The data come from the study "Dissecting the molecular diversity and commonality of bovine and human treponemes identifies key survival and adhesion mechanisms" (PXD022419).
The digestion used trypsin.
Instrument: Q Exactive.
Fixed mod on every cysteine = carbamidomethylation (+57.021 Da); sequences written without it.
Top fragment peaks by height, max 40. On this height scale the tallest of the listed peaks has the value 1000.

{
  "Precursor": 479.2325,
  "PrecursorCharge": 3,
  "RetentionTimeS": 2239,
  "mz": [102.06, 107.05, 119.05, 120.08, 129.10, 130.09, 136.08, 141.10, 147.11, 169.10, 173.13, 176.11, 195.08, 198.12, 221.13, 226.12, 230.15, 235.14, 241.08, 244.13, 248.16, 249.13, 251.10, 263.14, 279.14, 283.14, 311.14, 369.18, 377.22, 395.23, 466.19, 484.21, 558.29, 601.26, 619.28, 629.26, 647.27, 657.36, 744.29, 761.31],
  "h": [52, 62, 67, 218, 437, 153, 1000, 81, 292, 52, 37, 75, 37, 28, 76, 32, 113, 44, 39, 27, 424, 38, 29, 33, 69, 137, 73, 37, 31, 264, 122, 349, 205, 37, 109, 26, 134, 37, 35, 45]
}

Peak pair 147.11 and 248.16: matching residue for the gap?
Delta = 101.05; match: threonine (T) (residue mass 101.05).

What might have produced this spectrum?
EEKDYNVYFTK (99%)

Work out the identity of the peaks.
[(147.11, "y1"), (248.16, "y2"), (395.23, "y3"), (558.29, "y4"), (657.36, "y5"), (129.10, "y1-H2O"), (130.09, "y1-NH3"), (230.15, "y2-H2O"), (377.22, "y3-H2O"), (241.08, "b2-H2O"), (369.18, "b3-H2O"), (484.21, "b4-H2O"), (647.27, "b5-H2O"), (761.31, "b6-H2O"), (102.06, "a1"), (221.13, "FT-CO internal"), (235.14, "VY-CO internal"), (244.13, "KD internal"), (249.13, "FT internal"), (263.14, "VY internal"), (283.14, "YF-CO internal"), (311.14, "YF internal"), (120.08, "imm. F"), (136.08, "imm. Y")]

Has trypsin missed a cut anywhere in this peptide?
1: after K3.

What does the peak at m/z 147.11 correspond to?
It is y1 at m/z 147.11: the last residue (K), charge 1+.